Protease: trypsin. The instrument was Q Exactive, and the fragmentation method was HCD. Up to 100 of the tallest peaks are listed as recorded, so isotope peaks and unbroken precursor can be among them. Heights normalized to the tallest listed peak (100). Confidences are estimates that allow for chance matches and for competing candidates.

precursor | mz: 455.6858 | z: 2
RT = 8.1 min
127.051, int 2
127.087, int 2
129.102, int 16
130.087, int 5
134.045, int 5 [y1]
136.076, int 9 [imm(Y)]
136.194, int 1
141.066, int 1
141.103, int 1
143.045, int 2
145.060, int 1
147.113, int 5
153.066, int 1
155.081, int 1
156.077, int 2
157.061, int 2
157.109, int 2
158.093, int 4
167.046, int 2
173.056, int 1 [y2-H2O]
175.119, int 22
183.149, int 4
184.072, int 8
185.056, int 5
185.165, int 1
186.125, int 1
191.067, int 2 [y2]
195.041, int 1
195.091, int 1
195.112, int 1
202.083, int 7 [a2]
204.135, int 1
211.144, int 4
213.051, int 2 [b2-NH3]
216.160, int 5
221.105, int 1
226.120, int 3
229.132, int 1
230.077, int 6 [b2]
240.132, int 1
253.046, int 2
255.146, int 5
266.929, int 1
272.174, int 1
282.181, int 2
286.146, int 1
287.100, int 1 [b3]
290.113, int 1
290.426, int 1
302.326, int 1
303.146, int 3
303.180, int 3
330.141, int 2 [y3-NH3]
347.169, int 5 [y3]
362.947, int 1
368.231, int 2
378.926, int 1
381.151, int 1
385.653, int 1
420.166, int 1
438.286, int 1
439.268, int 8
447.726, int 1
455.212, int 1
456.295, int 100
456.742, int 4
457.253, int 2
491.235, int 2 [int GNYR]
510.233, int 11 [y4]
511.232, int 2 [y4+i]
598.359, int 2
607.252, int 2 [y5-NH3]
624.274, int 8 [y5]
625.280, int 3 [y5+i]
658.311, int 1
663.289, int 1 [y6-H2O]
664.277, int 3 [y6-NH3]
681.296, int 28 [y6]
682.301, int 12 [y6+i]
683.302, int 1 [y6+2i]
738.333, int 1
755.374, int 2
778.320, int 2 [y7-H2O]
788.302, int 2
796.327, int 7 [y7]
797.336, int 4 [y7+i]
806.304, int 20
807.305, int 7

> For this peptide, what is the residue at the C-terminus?
Aspartate, written D.

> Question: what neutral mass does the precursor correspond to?
909.357 Da, where the mass equals 2 times (m/z − 1.00728).

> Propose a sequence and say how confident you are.
NDGNYRGD
Confidence: confident

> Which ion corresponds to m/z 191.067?
It is y2 at m/z 191.067: the last 2 residues (GD), charge 1+.

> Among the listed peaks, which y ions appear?
y1, y2, y3, y4, y5, y6 and y7.

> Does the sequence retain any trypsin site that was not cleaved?
Missed cleavage count: 1; located after R6.

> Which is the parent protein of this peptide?
Transgelin (Tagln, P37804), residues 141 to 148.